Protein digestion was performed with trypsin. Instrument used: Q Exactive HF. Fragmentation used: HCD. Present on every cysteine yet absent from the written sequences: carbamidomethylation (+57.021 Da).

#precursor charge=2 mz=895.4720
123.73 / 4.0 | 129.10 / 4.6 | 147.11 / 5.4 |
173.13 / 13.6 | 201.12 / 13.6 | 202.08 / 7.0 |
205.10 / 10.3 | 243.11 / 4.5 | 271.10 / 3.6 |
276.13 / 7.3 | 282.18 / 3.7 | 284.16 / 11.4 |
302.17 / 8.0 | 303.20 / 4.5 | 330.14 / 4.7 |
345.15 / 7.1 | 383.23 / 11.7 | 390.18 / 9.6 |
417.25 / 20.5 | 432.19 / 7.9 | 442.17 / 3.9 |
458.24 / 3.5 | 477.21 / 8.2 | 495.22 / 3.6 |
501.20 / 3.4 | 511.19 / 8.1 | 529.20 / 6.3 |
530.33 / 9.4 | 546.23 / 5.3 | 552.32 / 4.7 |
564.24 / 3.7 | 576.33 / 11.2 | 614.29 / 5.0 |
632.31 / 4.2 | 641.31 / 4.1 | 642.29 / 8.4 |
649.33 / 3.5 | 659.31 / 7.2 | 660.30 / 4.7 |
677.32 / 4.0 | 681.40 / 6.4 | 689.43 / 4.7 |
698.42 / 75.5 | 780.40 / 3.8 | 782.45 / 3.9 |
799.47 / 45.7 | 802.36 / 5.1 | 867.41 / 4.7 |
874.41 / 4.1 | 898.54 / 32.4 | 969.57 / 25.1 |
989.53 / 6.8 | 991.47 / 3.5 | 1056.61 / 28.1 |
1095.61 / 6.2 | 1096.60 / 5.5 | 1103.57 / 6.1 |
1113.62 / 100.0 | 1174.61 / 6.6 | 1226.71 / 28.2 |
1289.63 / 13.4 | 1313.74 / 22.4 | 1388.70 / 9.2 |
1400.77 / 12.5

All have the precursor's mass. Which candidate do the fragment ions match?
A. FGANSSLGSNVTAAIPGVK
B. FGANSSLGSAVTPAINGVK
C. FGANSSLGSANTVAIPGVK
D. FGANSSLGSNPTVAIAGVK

Chosen: B (FGANSSLGSAVTPAINGVK).

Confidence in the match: very high, 99%
Identified fragments: 1113.62 = y12; 698.42 = y7; 799.47 = y8; 898.54 = y9; 1226.71 = y13; 1056.61 = y11; 969.57 = y10; 1313.74 = y14; 417.25 = y4; 173.13 = int(SL-CO); 201.12 = int(SL); 1400.77 = y15; 383.23 = int(TPAI); 205.10 = b2; 390.18 = b4; 530.33 = y5; 477.21 = b5; 276.13 = b3; 659.31 = b7-H2O; 202.08 = int(NS); 1095.61 = y12-H2O; 1096.60 = y12-NH3; 147.11 = y1; 546.23 = b6-H2O; 660.30 = b7-NH3; 552.32 = int(PAINGV); 330.14 = int(GANS); 129.10 = y1-H2O; 243.11 = int(GAN); 303.20 = y3; 874.41 = b10-H2O; 677.32 = b7; 282.18 = int(PAI); 564.24 = b6; 991.47 = b11; 649.33 = a7